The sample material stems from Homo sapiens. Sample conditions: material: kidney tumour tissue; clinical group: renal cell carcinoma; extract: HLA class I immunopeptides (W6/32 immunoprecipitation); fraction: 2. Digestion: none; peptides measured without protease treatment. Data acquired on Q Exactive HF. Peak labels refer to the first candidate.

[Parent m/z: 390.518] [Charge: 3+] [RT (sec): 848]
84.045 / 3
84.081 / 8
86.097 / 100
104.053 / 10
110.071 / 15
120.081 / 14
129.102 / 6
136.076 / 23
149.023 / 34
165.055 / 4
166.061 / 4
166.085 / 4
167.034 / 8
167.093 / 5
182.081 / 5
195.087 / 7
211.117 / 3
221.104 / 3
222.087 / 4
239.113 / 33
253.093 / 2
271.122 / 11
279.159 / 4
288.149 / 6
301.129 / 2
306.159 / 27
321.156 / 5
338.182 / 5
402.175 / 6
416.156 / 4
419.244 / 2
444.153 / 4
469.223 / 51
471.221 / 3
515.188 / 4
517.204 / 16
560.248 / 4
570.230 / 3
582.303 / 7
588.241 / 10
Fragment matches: 182.081 [y_1]; 338.182 [y_2]; 469.223 [y_3]; 582.303 [y_4]; 239.113 [b_2]; 402.175 [b_3]; 517.204 [b_4]; 588.241 [b_5]; 321.156 [y_2-NH3]; 221.104 [b_2-H2O]; 570.230 [b_5-H2O]; 211.117 [a_2]; 560.248 [a_5]; 288.149 [int MR]; 301.129 [int HY]; 416.156 [int HYD]; 86.097 [Imm-L/I]; 104.053 [Imm-M]; 110.071 [Imm-H]; 136.076 [Imm-Y]
Likeliest peptide: THYDAIMRY
Chance of being right: 99%
Mods: none
Molecular formula: C52H76N14O15S
Backbone bonds with an ion: 7 of 8
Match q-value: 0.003
Protein: ER degradation-enhancing alpha-mannosidase-like protein 3 (EDEM3, Q9BZQ6)
Position in protein: 317-325
Organism: Homo sapiens
Measured neutral mass: 1168.532 Da
Residues the ladder does not order: T1-H2